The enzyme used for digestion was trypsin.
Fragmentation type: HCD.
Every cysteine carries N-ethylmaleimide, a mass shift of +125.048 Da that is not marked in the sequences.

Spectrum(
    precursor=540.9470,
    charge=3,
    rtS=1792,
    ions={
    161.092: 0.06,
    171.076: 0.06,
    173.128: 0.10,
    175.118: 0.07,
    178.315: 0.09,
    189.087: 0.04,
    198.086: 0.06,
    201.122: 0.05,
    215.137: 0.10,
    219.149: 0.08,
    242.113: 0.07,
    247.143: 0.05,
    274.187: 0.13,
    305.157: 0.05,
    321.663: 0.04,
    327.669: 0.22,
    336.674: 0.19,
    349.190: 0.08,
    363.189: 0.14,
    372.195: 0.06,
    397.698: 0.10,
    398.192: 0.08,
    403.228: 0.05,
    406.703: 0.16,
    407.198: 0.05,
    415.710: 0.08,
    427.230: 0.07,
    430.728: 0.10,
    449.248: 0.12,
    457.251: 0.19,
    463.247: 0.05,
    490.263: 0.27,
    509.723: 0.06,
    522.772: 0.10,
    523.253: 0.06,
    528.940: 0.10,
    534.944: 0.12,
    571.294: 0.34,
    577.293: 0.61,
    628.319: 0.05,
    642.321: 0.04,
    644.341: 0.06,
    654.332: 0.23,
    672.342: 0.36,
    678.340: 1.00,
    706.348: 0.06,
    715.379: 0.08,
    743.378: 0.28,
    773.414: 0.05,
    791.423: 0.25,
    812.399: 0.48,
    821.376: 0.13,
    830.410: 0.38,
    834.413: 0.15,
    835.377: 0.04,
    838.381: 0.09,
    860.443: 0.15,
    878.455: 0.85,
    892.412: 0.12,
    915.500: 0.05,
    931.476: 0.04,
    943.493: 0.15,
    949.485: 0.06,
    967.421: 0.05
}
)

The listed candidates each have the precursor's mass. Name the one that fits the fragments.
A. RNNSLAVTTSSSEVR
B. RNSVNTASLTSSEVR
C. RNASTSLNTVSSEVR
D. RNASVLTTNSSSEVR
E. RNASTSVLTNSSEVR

Answer: B, RNSVNTASLTSSEVR. Matched b and y ions by option: 6 for A, 19 for B, 6 for C, 6 for D and 6 for E.

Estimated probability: 99%
Identified fragments: y1 = 175.12, y2 = 274.19, y3 = 403.23, y4 = 490.26, y5 = 577.29, y6 = 678.34, y7 = 791.42, y8 = 878.46, y9 = 949.49, b4 = 457.25, b5 = 571.29, b6 = 672.34, b6^2 = 336.67, b7 = 743.38, b7^2 = 372.20, b8 = 830.41, b8^2 = 415.71, b9 = 943.49, b10^2 = 522.77, y7-H2O = 773.41, y8-H2O = 860.44, y8-H2O^2 = 430.73, y9-H2O = 931.48, b6-H2O = 654.33, b6-H2O^2 = 327.67, b7-H2O^2 = 363.19, b8-H2O = 812.40, b8-H2O^2 = 406.70, b8-NH3^2 = 407.20, b9-H2O^2 = 463.25, a6 = 644.34, a7 = 715.38, a9 = 915.50, prec-H2O^3 = 534.94, int. TS-CO = 161.09, int. TS-H2O = 171.08, int. SL-CO = 173.13, int. TS = 189.09, int. SL = 201.12, int. LT = 215.14